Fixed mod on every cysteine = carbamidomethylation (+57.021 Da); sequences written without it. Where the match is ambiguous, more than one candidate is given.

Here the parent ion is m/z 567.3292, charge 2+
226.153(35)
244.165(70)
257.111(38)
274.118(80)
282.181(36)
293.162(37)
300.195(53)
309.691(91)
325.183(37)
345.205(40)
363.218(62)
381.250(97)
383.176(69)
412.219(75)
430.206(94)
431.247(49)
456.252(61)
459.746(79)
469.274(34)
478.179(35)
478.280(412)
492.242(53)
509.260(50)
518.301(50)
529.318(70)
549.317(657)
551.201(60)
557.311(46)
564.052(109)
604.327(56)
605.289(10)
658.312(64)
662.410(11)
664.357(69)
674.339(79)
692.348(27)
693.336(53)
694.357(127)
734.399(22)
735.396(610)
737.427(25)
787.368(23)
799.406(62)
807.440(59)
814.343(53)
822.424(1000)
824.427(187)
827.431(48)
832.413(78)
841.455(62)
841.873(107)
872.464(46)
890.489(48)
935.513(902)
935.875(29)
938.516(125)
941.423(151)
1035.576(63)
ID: VVLSWAPHPK
Conf.: confident, 99%
PTMs: none; Formula: C55H84N14O12; Calculated mass: 1132.6393 Da; Error: +4.0 ppm; Share of listed intensity explained: 60%; Bond coverage: 6 of 9
Peak labels: {"244.165": "y2", "274.118": "internal-SW", "282.181": "internal-VLS-H2O", "300.195": "internal-VLS", "363.218": "y3-H2O", "381.250": "b4-H2O", "459.746": "y8-NH3++", "478.280": "y4", "549.317": "y5", "735.396": "y6", "822.424": "y7", "890.489": "b8", "935.513": "y8"}

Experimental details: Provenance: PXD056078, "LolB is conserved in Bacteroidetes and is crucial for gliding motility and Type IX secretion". Species sampled: Flavobacterium johnsoniae. The peptides result from digestion with trypsin. Spectra from timsTOF Pro.